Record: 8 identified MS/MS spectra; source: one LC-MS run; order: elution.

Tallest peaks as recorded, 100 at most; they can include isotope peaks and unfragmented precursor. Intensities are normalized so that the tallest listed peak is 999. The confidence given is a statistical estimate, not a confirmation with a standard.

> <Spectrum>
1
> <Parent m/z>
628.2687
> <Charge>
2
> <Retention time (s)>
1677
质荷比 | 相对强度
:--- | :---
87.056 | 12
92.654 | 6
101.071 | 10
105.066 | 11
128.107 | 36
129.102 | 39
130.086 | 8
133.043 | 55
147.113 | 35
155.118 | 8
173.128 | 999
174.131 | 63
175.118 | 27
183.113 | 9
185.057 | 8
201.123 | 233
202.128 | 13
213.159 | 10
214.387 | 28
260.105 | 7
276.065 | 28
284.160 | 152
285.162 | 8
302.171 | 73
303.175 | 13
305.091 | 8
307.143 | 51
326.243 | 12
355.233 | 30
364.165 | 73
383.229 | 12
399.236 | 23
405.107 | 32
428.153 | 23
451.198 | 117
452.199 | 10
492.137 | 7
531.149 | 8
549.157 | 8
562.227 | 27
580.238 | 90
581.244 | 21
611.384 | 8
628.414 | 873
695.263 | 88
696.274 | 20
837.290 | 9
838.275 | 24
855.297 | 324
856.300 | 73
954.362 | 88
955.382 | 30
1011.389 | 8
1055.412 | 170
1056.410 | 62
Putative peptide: SITVC[+57.0215]DESGC[+57.0215]K, 99%
Assigned peaks: 147.11 (y1), 307.14 (y2), 364.17 (y3), 451.20 (y4), 580.24 (y5), 695.26 (y6), 855.30 (y7), 428.15 (y7²⁺), 954.36 (y8), 1055.41 (y9), 201.12 (b2), 302.17 (b3), 129.10 (y1-H2O), 130.09 (y1-NH3), 562.23 (y5-H2O), 837.29 (y7-H2O), 838.28 (y7-NH3), 183.11 (b2-H2O), 284.16 (b3-H2O), 383.23 (b4-H2O), 173.13 (a2), 260.11 (int(VC[+57.0215])), 276.07 (int(C[+57.0215]D)), 305.09 (int(SGC[+57.0215])), 405.11 (int(C[+57.0215]DE)), 492.14 (int(C[+57.0215]DES)), 133.04 (immonium C(cam)), 174.13 (a2 iso1), 202.13 (b2 iso1), 285.16 (b3-H2O iso1), 303.18 (b3 iso1), 452.20 (y4 iso1), 581.24 (y5 iso1), 856.30 (y7 iso1), 1056.41 (y9 iso1)

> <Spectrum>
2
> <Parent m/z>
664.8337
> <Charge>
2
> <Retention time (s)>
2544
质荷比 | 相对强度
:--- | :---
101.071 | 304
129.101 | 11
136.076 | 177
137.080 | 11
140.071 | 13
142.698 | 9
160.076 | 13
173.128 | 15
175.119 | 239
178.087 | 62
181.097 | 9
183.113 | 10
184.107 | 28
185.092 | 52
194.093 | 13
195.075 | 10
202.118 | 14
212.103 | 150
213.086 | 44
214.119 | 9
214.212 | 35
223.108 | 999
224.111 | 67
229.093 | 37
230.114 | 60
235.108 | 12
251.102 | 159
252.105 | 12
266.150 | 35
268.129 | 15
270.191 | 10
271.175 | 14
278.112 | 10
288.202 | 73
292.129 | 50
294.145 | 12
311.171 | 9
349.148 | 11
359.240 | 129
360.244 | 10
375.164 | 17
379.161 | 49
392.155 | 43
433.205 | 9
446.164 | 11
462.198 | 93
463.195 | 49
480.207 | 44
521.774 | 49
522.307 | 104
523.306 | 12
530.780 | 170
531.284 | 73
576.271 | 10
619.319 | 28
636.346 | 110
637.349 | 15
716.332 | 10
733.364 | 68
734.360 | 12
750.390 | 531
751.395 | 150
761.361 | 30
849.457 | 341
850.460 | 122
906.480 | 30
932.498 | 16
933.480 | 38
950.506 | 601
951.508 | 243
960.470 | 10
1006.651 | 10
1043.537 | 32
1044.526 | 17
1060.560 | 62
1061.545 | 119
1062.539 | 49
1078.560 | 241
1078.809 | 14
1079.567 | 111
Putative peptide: SYQTVNNYAIR, 99%
Assigned peaks: 175.12 (y1), 288.20 (y2), 359.24 (y3), 522.31 (y4), 636.35 (y5), 750.39 (y6), 849.46 (y7), 950.51 (y8), 1078.56 (y9), 251.10 (b2), 379.16 (b3), 480.21 (b4), 270.19 (y2-H2O), 271.18 (y2-NH3), 619.32 (y5-NH3), 733.36 (y6-NH3), 932.50 (y8-H2O), 933.48 (y8-NH3), 1060.56 (y9-H2O), 1061.55 (y9-NH3), 530.78 (y9-H2O²⁺), 462.20 (b4-H2O), 223.11 (a2), 202.12 (int(QT-CO)), 212.10 (int(QT-H2O)), 214.12 (int(VN)), 229.09 (int(NN)), 230.11 (int(QT)), 235.11 (int(YA)), 278.11 (int(NY)), 292.13 (int(YQ)), 349.15 (int(NYA)), 392.16 (int(NNY)), 463.20 (int(NNYA)), 101.07 (immonium Q), 136.08 (immonium Y), 137.08 (immonium Y iso1), 224.11 (a2 iso1), 252.11 (b2 iso1), 360.24 (y3 iso1), 523.31 (y4 iso1), 531.28 (y9-H2O²⁺ iso1), 637.35 (y5 iso1), 751.40 (y6 iso1), 850.46 (y7 iso1), 951.51 (y8 iso1), 1062.54 (y9-NH3 iso1), 1079.57 (y9 iso1)

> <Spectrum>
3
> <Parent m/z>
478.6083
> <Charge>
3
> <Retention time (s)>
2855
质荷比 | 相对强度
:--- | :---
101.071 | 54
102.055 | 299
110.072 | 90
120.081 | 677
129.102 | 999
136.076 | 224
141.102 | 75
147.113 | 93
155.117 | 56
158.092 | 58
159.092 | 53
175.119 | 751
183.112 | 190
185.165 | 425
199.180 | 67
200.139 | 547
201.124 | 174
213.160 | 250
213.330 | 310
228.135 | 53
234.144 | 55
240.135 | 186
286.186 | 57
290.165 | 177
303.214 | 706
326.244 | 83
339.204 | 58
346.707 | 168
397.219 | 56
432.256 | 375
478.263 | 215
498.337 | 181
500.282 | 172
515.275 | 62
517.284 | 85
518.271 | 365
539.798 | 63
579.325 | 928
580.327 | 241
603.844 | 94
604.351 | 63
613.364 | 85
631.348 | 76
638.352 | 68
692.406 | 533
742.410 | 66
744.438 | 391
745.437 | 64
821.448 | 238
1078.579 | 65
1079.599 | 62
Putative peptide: NLKGSLELFEKR, 99%
Assigned peaks: 175.12 (y1), 303.21 (y2), 432.26 (y3), 579.33 (y4), 290.17 (y4²⁺), 692.41 (y5), 346.71 (y5²⁺), 821.45 (y6), 1078.58 (y9), 539.80 (y9²⁺), 603.84 (y10²⁺), 228.14 (b2), 500.28 (b5), 613.36 (b6), 742.41 (b7), 158.09 (y1-NH3), 286.19 (y2-NH3), 339.20 (b3-NH3), 200.14 (a2), 183.11 (int(SL-H2O)), 201.12 (int(SL)), 102.06 (immonium E), 120.08 (immonium F), 580.33 (y4 iso1), 604.35 (y10²⁺ iso1)

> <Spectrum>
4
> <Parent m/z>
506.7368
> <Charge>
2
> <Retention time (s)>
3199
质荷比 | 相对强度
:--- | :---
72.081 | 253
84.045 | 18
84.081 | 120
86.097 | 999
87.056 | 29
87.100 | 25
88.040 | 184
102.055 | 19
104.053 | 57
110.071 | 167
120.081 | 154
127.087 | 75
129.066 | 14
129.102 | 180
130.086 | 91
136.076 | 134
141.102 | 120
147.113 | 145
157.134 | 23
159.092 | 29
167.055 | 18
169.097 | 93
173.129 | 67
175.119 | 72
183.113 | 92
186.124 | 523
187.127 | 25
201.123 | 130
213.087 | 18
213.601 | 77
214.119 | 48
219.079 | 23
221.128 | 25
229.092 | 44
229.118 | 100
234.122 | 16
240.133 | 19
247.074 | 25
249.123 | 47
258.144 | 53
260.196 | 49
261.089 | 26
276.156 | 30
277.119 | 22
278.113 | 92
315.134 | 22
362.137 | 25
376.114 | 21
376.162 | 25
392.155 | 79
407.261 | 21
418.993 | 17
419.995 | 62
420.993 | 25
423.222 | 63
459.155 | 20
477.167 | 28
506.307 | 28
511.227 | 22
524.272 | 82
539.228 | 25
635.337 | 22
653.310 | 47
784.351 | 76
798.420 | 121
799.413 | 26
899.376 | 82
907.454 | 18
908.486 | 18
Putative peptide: IDMETFEK, 99%
Assigned peaks: 147.11 (y1), 276.16 (y2), 423.22 (y3), 524.27 (y4), 653.31 (y5), 784.35 (y6), 899.38 (y7), 229.12 (b2), 129.10 (y1-H2O), 130.09 (y1-NH3), 258.14 (y2-H2O), 201.12 (a2), 362.14 (int(MET)), 376.11 (int(DME)), 477.17 (int(DMET)), 84.05 (immonium E-H2O), 84.08 (immonium K-NH3), 86.10 (immonium L/I), 88.04 (immonium D), 102.06 (immonium E), 104.05 (immonium M), 120.08 (immonium F), 87.10 (immonium L/I iso1)

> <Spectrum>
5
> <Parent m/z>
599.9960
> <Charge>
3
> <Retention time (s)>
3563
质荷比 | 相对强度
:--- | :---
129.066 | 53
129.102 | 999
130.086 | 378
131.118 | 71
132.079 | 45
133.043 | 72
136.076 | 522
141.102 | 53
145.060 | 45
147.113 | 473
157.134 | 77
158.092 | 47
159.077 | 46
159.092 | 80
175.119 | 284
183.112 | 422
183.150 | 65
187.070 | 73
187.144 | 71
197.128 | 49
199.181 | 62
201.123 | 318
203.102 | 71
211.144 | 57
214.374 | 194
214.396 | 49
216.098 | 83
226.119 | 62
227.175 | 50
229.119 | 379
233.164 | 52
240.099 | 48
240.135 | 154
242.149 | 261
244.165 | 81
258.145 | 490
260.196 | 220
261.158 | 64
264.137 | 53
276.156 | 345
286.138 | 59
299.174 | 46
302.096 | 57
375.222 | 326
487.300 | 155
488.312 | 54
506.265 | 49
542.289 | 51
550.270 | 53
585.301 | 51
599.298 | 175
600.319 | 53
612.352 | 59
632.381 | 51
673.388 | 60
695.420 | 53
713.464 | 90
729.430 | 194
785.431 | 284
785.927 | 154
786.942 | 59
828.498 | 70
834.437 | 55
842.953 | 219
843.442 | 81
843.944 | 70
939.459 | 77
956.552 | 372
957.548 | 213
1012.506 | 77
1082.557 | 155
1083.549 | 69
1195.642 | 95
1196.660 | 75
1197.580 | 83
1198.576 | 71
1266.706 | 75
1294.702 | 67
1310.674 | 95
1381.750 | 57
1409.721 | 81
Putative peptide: LDGEVNRLEVNALVEK, 99%
Assigned peaks: 147.11 (y1), 276.16 (y2), 375.22 (y3), 488.31 (y4), 673.39 (y6), 785.43 (y14²⁺), 842.95 (y15²⁺), 229.12 (b2), 286.14 (b3), 1310.67 (b12), 129.10 (y1-H2O), 130.09 (y1-NH3), 1266.71 (y11-H2O), 834.44 (y15-NH3²⁺), 201.12 (a2), 258.15 (a3), 299.17 (int(NAL)), 302.10 (int(DGE)), 785.93 (y14²⁺ iso1)

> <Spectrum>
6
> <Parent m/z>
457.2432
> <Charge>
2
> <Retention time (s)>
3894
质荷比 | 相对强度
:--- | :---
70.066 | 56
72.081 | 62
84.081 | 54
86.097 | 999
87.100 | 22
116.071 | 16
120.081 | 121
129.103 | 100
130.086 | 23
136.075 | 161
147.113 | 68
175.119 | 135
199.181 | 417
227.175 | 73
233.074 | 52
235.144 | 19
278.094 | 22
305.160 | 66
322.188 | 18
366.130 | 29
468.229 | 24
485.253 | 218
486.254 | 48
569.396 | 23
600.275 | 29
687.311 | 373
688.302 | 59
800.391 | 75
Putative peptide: LLSDYFR, 99%
Assigned peaks: 175.12 (y1), 322.19 (y2), 485.25 (y3), 600.28 (y4), 687.31 (y5), 800.39 (y6), 227.18 (b2), 305.16 (y2-NH3), 468.23 (y3-NH3), 199.18 (a2), 366.13 (int(SDY)), 86.10 (immonium L/I), 120.08 (immonium F), 136.08 (immonium Y), 87.10 (immonium L/I iso1), 486.25 (y3 iso1)

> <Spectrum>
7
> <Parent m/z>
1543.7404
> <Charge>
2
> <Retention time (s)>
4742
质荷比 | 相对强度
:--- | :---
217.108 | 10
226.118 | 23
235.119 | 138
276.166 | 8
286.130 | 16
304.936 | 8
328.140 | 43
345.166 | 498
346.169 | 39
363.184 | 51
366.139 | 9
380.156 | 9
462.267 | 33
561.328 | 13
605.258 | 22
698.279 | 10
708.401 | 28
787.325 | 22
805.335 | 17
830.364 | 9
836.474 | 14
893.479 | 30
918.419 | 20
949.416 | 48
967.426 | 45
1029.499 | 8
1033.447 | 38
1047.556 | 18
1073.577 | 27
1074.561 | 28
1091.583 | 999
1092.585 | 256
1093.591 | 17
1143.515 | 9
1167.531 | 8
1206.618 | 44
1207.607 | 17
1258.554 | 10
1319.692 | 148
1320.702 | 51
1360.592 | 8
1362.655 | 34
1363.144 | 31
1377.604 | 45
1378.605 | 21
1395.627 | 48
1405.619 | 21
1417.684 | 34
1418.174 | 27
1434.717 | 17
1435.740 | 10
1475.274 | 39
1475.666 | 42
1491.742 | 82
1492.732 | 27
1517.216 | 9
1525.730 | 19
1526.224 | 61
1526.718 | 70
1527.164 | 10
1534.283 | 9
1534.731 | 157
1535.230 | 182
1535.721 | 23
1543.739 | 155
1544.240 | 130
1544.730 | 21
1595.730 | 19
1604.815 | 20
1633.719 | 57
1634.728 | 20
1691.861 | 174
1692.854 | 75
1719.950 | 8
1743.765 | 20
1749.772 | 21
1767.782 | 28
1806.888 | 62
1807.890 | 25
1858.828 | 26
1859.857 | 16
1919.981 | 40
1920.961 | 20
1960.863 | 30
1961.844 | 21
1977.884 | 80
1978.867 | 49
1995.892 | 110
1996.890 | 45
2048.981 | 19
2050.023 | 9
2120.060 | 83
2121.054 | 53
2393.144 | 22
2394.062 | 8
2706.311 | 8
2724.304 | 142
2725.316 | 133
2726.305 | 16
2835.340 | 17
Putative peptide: HPQPSFGTDAEIDSLGDLDPTGQFVVSTR, 99%
Assigned peaks: 276.17 (y2), 462.27 (y4), 561.33 (y5), 708.40 (y6), 836.47 (y7), 893.48 (y8), 1091.58 (y10), 1206.62 (y11), 1319.69 (y12), 1434.72 (y13), 1491.74 (y14), 1604.82 (y15), 1691.86 (y16), 1806.89 (y17), 1919.98 (y18), 2048.98 (y19), 2120.06 (y20), 2393.14 (y23), 235.12 (b2), 363.18 (b3), 967.43 (b9), 1395.63 (b13), 1595.73 (b15), 1767.78 (b17), 1995.89 (b19), 2724.30 (b26), 1362.66 (b26²⁺), 1073.58 (y10-H2O), 1074.56 (y10-NH3), 1417.68 (y13-NH3), 2835.34 (y27-NH3), 217.11 (b2-H2O), 345.17 (b3-H2O), 949.42 (b9-H2O), 1377.60 (b13-H2O), 1749.77 (b17-H2O), 1977.88 (b19-H2O), 2706.31 (b26-H2O), 1534.73 (precursor-H2O²⁺), 1543.74 (precursor²⁺), 226.12 (int(PQ)), 605.26 (int(PSFGTD)), 346.17 (b3-H2O iso1), 1092.59 (y10 iso1), 1093.59 (y10 iso2), 1320.70 (y12 iso1), 1378.61 (b13-H2O iso1), 1492.73 (y14 iso1), 1535.23 (precursor-H2O²⁺ iso1), 1535.72 (precursor-H2O²⁺ iso2), 1544.24 (precursor²⁺ iso1), 1544.73 (precursor²⁺ iso2), 1692.85 (y16 iso1), 1807.89 (y17 iso1), 1996.89 (b19 iso1), 2121.05 (y20 iso1), 2725.32 (b26 iso1), 2726.31 (b26 iso2)

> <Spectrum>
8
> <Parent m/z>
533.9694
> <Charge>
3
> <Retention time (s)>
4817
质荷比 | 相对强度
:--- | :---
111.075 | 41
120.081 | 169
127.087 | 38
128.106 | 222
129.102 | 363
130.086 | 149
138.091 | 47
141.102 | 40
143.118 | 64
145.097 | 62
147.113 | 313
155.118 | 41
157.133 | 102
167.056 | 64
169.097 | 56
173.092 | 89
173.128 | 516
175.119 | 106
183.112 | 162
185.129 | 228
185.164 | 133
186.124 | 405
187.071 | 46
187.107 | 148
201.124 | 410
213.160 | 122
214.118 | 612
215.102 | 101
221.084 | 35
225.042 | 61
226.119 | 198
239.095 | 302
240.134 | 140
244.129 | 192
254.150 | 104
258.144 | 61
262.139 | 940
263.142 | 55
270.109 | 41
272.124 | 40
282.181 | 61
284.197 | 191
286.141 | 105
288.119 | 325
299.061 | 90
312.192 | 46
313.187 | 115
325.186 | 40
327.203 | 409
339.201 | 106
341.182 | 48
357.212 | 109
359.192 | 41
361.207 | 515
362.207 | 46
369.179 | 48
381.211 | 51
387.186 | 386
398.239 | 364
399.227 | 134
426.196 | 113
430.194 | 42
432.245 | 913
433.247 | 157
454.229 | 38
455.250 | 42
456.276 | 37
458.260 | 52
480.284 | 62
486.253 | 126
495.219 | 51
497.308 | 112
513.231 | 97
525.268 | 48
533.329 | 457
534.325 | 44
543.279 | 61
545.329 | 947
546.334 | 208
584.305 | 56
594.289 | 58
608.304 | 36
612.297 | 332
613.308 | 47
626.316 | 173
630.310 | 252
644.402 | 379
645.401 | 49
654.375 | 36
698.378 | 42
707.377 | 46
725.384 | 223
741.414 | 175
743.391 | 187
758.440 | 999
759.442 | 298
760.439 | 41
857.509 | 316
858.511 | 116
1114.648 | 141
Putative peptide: VTADVGSLVNVLAVDK, 99%
Assigned peaks: 147.11 (y1), 262.14 (y2), 361.21 (y3), 432.25 (y4), 545.33 (y5), 644.40 (y6), 758.44 (y7), 857.51 (y8), 1114.65 (y11), 201.12 (b2), 387.19 (b4), 486.25 (b5), 543.28 (b6), 630.31 (b7), 743.39 (b8), 129.10 (y1-H2O), 130.09 (y1-NH3), 244.13 (y2-H2O), 741.41 (y7-NH3), 183.11 (b2-H2O), 254.15 (b3-H2O), 369.18 (b4-H2O), 525.27 (b6-H2O), 612.30 (b7-H2O), 725.38 (b8-H2O), 173.13 (a2), 359.19 (a4), 458.26 (a5), 145.10 (int(TA-CO)), 157.13 (int(LA-CO)), 173.09 (int(TA)), 185.13 (int(LA)), 185.16 (int(LV-CO)), 186.12 (int(VN-CO)), 187.07 (int(AD)), 187.11 (int(DV-CO)), 213.16 (int(LV)), 214.12 (int(VN)), 215.10 (int(DV)), 240.13 (int(GSL-H2O)), 258.14 (int(GSL)), 270.11 (int(TAD-H2O)), 272.12 (int(DVG)), 284.20 (int(VLA)), 286.14 (int(ADV)), 288.12 (int(TAD)), 313.19 (int(VNV)), 327.20 (int(LVN)), 357.21 (int(VGSL)), 398.24 (int(NVLA)), 263.14 (y2 iso1), 362.21 (y3 iso1), 433.25 (y4 iso1), 546.33 (y5 iso1), 645.40 (y6 iso1), 759.44 (y7 iso1), 760.44 (y7 iso2), 858.51 (y8 iso1)

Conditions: The analysed material came from Dreissena polymorpha. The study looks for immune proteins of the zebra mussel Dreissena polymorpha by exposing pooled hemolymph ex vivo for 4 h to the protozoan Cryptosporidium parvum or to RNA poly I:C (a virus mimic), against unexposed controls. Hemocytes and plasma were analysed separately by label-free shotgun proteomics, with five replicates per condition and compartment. Protease used: trypsin. Acquisition instrument: Q Exactive HF.